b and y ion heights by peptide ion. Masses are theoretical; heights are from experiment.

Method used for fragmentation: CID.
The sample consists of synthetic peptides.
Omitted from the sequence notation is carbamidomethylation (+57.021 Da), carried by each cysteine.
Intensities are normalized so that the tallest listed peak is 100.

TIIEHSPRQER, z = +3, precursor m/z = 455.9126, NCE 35
```
Mz 175.119 Int 1 [y1]
Mz 215.139 Int 6 [b2]
Mz 294.664 Int 1 [y4++]
Mz 304.162 Int 1 [y2]
Mz 328.223 Int 1 [b3]
Mz 341.182 Int 1 [b6++]
Mz 343.191 Int 1 [y5++]
Mz 386.707 Int 2 [y6++]
Mz 389.708 Int 1 [b7++]
Mz 432.220 Int 1 [y3]
Mz 519.757 Int 11 [y8++]
Mz 531.788 Int 1 [b9++]
Mz 576.299 Int 100 [y9++]
Mz 594.325 Int 1 [b5]
Mz 596.309 Int 2 [b10++]
Mz 632.841 Int 1 [y10++]
Mz 681.357 Int 1 [b6]
Mz 685.374 Int 1 [y5]
Mz 772.406 Int 1 [y6]
```

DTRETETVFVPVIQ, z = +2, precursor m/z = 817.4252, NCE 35
```
Mz 260.160 Int 4 [y2]
Mz 359.229 Int 1 [y3]
Mz 373.183 Int 1 [b3]
Mz 417.185 Int 1 [b7++]
Mz 456.282 Int 46 [y4]
Mz 502.226 Int 1 [b4]
Mz 540.254 Int 1 [b9++]
Mz 555.350 Int 8 [y5]
Mz 589.788 Int 2 [b10++]
Mz 603.273 Int 1 [b5]
Mz 638.314 Int 4 [b11++]
Mz 687.849 Int 5 [b12++]
Mz 702.419 Int 9 [y6]
Mz 709.388 Int 1 [y12++]
Mz 732.316 Int 3 [b6]
Mz 744.391 Int 23 [b13++]
Mz 759.912 Int 6 [y13++]
Mz 801.487 Int 1 [y7]
Mz 833.364 Int 2 [b7]
Mz 902.535 Int 1 [y8]
Mz 932.432 Int 17 [b8]
Mz 1031.577 Int 1 [y9]
Mz 1079.500 Int 12 [b9]
Mz 1132.625 Int 1 [y10]
Mz 1178.569 Int 100 [b10]
Mz 1261.667 Int 1 [y11]
Mz 1275.622 Int 1 [b11]
Mz 1374.690 Int 5 [b12]
Mz 1417.769 Int 1 [y12]
Mz 1487.774 Int 4 [b13]
```

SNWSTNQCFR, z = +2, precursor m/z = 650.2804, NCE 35
```
Mz 202.082 Int 5 [b2]
Mz 322.187 Int 11 [y2]
Mz 388.162 Int 21 [b3]
Mz 413.187 Int 1 [y6++]
Mz 456.703 Int 1 [y7++]
Mz 475.194 Int 8 [b4]
Mz 482.218 Int 27 [y3]
Mz 549.743 Int 100 [y8++]
Mz 576.241 Int 6 [b5]
Mz 606.764 Int 2 [y9++]
Mz 610.277 Int 19 [y4]
Mz 690.284 Int 3 [b6]
Mz 724.320 Int 32 [y5]
Mz 818.343 Int 9 [b7]
Mz 825.367 Int 34 [y6]
Mz 912.399 Int 70 [y7]
Mz 978.373 Int 4 [b8]
Mz 1098.479 Int 14 [y8]
Mz 1125.442 Int 8 [b9]
```

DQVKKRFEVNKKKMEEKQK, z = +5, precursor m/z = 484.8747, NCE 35
```
Mz 138.089 Int 1 [y2++]
Mz 147.113 Int 3 [y1]
Mz 178.108 Int 1 [y4+++]
Mz 200.455 Int 2 [b5+++]
Mz 202.137 Int 2 [y3++]
Mz 221.122 Int 1 [y5+++]
Mz 236.132 Int 1 [b4++]
Mz 244.093 Int 21 [b2]
Mz 252.489 Int 1 [b6+++]
Mz 264.802 Int 1 [y6+++]
Mz 266.658 Int 15 [y4++]
Mz 275.171 Int 3 [y2]
Mz 300.179 Int 1 [b5++]
Mz 301.512 Int 1 [b7+++]
Mz 307.501 Int 1 [y7+++]
Mz 331.179 Int 1 [y5++]
Mz 343.161 Int 4 [b3]
Mz 344.526 Int 9 [b8+++]
Mz 350.199 Int 7 [y8+++]
Mz 377.549 Int 1 [b9+++]
Mz 378.230 Int 3 [b6++]
Mz 392.897 Int 6 [y9+++]
Mz 396.700 Int 4 [y6++]
Mz 403.266 Int 6 [y3]
Mz 415.563 Int 2 [b10+++]
Mz 451.764 Int 33 [b7++]
Mz 460.747 Int 18 [y7++]
Mz 463.934 Int 34 [y11+++]
Mz 471.256 Int 31 [b4]
Mz 500.960 Int 20 [b12+++]
Mz 506.948 Int 9 [y12+++]
Mz 516.285 Int 100 [b8++]
Mz 524.795 Int 18 [y8++]
Mz 532.309 Int 24 [y4]
Mz 543.658 Int 18 [b13+++]
Mz 555.971 Int 73 [y13+++]
Mz 565.819 Int 35 [b9++]
Mz 587.338 Int 14 [b14+++]
Mz 588.842 Int 8 [y9++]
Mz 599.351 Int 3 [b5]
Mz 608.005 Int 5 [y14+++]
Mz 622.841 Int 16 [b10++]
Mz 645.864 Int 12 [y10++]
Mz 650.703 Int 24 [y15+++]
Mz 661.352 Int 8 [y5]
Mz 673.367 Int 15 [b16+++]
Mz 686.888 Int 13 [b11++]
Mz 693.402 Int 4 [y16+++]
Mz 695.398 Int 3 [y11++]
Mz 726.424 Int 1 [y17+++]
Mz 750.936 Int 5 [b12++]
Mz 755.452 Int 1 [b6]
Mz 769.111 Int 1 [y18+++]
Mz 792.392 Int 7 [y6]
Mz 814.983 Int 1 [b13++]
Mz 833.453 Int 1 [y13++]
Mz 880.504 Int 1 [b14++]
Mz 902.521 Int 4 [b7]
Mz 911.504 Int 1 [y14++]
Mz 920.487 Int 2 [y7]
Mz 945.025 Int 1 [b15++]
Mz 1009.546 Int 1 [b16++]
Mz 1031.563 Int 1 [b8]
Mz 1048.582 Int 1 [y8]
Mz 1130.632 Int 1 [b9]
Mz 1244.675 Int 1 [b10]
Mz 1290.720 Int 1 [y10]
Mz 1372.770 Int 1 [b11]
```

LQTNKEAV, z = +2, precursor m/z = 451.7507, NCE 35
```
Mz 189.123 Int 6 [y2]
Mz 242.150 Int 38 [b2]
Mz 293.171 Int 1 [b5++]
Mz 318.166 Int 1 [y3]
Mz 331.179 Int 1 [y6++]
Mz 343.198 Int 5 [b3]
Mz 357.693 Int 2 [b6++]
Mz 393.211 Int 44 [b7++]
Mz 395.209 Int 5 [y7++]
Mz 446.261 Int 1 [y4]
Mz 457.241 Int 1 [b4]
Mz 560.304 Int 9 [y5]
Mz 585.336 Int 3 [b5]
Mz 661.352 Int 100 [y6]
Mz 714.378 Int 15 [b6]
Mz 785.415 Int 42 [b7]
Mz 789.410 Int 2 [y7]
```

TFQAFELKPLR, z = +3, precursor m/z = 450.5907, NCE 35
```
Mz 175.119 Int 1 [y1]
Mz 193.132 Int 1 [y3++]
Mz 249.123 Int 19 [b2]
Mz 257.179 Int 1 [y4++]
Mz 288.203 Int 1 [y2]
Mz 313.721 Int 5 [y5++]
Mz 377.182 Int 2 [b3]
Mz 378.242 Int 1 [y6++]
Mz 385.256 Int 5 [y3]
Mz 483.258 Int 1 [b8++]
Mz 487.295 Int 20 [y8++]
Mz 513.351 Int 1 [y4]
Mz 551.324 Int 100 [y9++]
Mz 588.327 Int 1 [b10++]
Mz 595.287 Int 1 [b5]
Mz 624.859 Int 11 [y10++]
Mz 626.435 Int 1 [y5]
Mz 724.330 Int 1 [b6]
Mz 755.477 Int 1 [y6]
Mz 837.414 Int 1 [b7]
Mz 902.546 Int 1 [y7]
Mz 965.509 Int 1 [b8]
Mz 973.583 Int 1 [y8]
```

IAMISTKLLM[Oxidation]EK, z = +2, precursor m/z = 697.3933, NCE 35
```
Mz 276.155 Int 11 [y2]
Mz 316.169 Int 27 [b3]
Mz 373.217 Int 3 [b7++]
Mz 389.231 Int 3 [y6++]
Mz 423.191 Int 20 [y3]
Mz 429.253 Int 13 [b4]
Mz 439.754 Int 3 [y7++]
Mz 483.270 Int 12 [y8++]
Mz 486.302 Int 8 [b9++]
Mz 516.285 Int 9 [b5]
Mz 536.275 Int 23 [y4]
Mz 539.812 Int 28 [y9++]
Mz 605.333 Int 93 [y10++]
Mz 617.333 Int 11 [b6]
Mz 624.341 Int 82 [b11++]
Mz 640.851 Int 63 [y11++]
Mz 649.359 Int 42 [y5]
Mz 745.428 Int 10 [b7]
Mz 777.454 Int 17 [y6]
Mz 858.512 Int 20 [b8]
Mz 878.502 Int 34 [y7]
Mz 965.534 Int 100 [y8]
Mz 971.596 Int 19 [b9]
Mz 1078.618 Int 31 [y9]
Mz 1118.631 Int 18 [b10]
Mz 1209.658 Int 12 [y10]
Mz 1247.674 Int 22 [b11]
Mz 1280.695 Int 1 [y11]
```

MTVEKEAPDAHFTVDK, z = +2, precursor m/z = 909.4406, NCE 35
```
Mz 262.140 Int 1 [y2]
Mz 332.164 Int 2 [b3]
Mz 361.208 Int 3 [y3]
Mz 461.206 Int 13 [b4]
Mz 462.256 Int 11 [y4]
Mz 501.234 Int 1 [b9++]
Mz 515.254 Int 1 [y9++]
Mz 550.772 Int 1 [y10++]
Mz 589.301 Int 9 [b5]
Mz 605.282 Int 4 [b11++]
Mz 609.324 Int 13 [y5]
Mz 615.293 Int 2 [y11++]
Mz 679.341 Int 17 [y12++]
Mz 718.344 Int 30 [b6]
Mz 729.340 Int 7 [b13++]
Mz 743.862 Int 13 [y13++]
Mz 746.383 Int 11 [y6]
Mz 778.874 Int 10 [b14++]
Mz 789.381 Int 57 [b7]
Mz 793.396 Int 16 [y14++]
Mz 817.420 Int 39 [y7]
Mz 836.388 Int 87 [b15++]
Mz 843.920 Int 4 [y15++]
Mz 886.434 Int 3 [b8]
Mz 932.447 Int 4 [y8]
Mz 1001.461 Int 24 [b9]
Mz 1029.500 Int 100 [y9]
Mz 1072.498 Int 8 [b10]
Mz 1100.537 Int 58 [y10]
Mz 1209.557 Int 14 [b11]
Mz 1229.580 Int 47 [y11]
Mz 1356.625 Int 12 [b12]
Mz 1357.675 Int 22 [y12]
Mz 1457.673 Int 4 [b13]
Mz 1486.717 Int 3 [y13]
Mz 1556.741 Int 7 [b14]
Mz 1585.786 Int 1 [y14]
Mz 1671.768 Int 3 [b15]
```

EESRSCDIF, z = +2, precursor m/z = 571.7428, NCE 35
```
Mz 166.086 Int 13 [y1]
Mz 259.092 Int 3 [b2]
Mz 279.170 Int 17 [y2]
Mz 295.132 Int 1 [b5++]
Mz 346.124 Int 1 [b3]
Mz 375.148 Int 1 [b6++]
Mz 394.197 Int 3 [y3]
Mz 399.184 Int 1 [y6++]
Mz 432.661 Int 11 [b7++]
Mz 489.203 Int 100 [b8++]
Mz 502.226 Int 4 [b4]
Mz 507.221 Int 2 [y8++]
Mz 554.228 Int 19 [y4]
Mz 589.258 Int 2 [b5]
Mz 641.260 Int 4 [y5]
Mz 749.288 Int 6 [b6]
Mz 797.361 Int 3 [y6]
Mz 864.315 Int 26 [b7]
Mz 884.393 Int 11 [y7]
Mz 977.399 Int 38 [b8]
Mz 1013.436 Int 1 [y8]
```

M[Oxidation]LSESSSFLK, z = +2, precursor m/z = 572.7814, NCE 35
```
Mz 260.197 Int 3 [y2]
Mz 261.127 Int 25 [b2]
Mz 291.168 Int 1 [y5++]
Mz 348.159 Int 7 [b3]
Mz 399.206 Int 1 [y7++]
Mz 407.265 Int 5 [y3]
Mz 442.722 Int 2 [y8++]
Mz 477.201 Int 4 [b4]
Mz 494.297 Int 6 [y4]
Mz 499.264 Int 1 [y9++]
Mz 564.233 Int 39 [b5]
Mz 581.329 Int 8 [y5]
Mz 651.265 Int 1 [b6]
Mz 668.361 Int 22 [y6]
Mz 738.297 Int 1 [b7]
Mz 797.404 Int 30 [y7]
Mz 884.436 Int 100 [y8]
Mz 885.366 Int 33 [b8]
Mz 997.520 Int 4 [y9]
Mz 998.450 Int 5 [b9]
```

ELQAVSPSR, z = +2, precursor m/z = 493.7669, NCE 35
```
Mz 175.119 Int 1 [y1]
Mz 223.622 Int 1 [y4++]
Mz 243.134 Int 2 [b2]
Mz 262.151 Int 1 [y2]
Mz 273.156 Int 1 [y5++]
Mz 308.674 Int 1 [y6++]
Mz 359.204 Int 16 [y3]
Mz 371.193 Int 4 [b3]
Mz 372.704 Int 9 [y7++]
Mz 429.246 Int 1 [y8++]
Mz 442.230 Int 6 [b4]
Mz 446.236 Int 100 [y4]
Mz 541.298 Int 20 [b5]
Mz 545.304 Int 17 [y5]
Mz 616.341 Int 18 [y6]
Mz 628.330 Int 4 [b6]
Mz 725.383 Int 1 [b7]
Mz 744.400 Int 7 [y7]
Mz 812.415 Int 1 [b8]
Mz 857.484 Int 1 [y8]
```

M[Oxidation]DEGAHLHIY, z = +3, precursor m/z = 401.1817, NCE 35
```
Mz 182.081 Int 76 [y1]
Mz 263.070 Int 8 [b2]
Mz 273.158 Int 1 [y4++]
Mz 295.165 Int 32 [y2]
Mz 329.118 Int 9 [b6++]
Mz 341.687 Int 35 [y5++]
Mz 377.206 Int 10 [y6++]
Mz 392.112 Int 65 [b3]
Mz 405.716 Int 12 [y7++]
Mz 449.134 Int 2 [b4]
Mz 454.190 Int 92 [b8++]
Mz 470.238 Int 40 [y8++]
Mz 510.732 Int 100 [b9++]
Mz 520.171 Int 51 [b5]
Mz 527.751 Int 63 [y9++]
Mz 545.308 Int 13 [y4]
Mz 657.230 Int 1 [b6]
Mz 682.367 Int 2 [y5]
Mz 753.404 Int 1 [y6]
Mz 770.314 Int 1 [b7]
Mz 907.373 Int 5 [b8]
```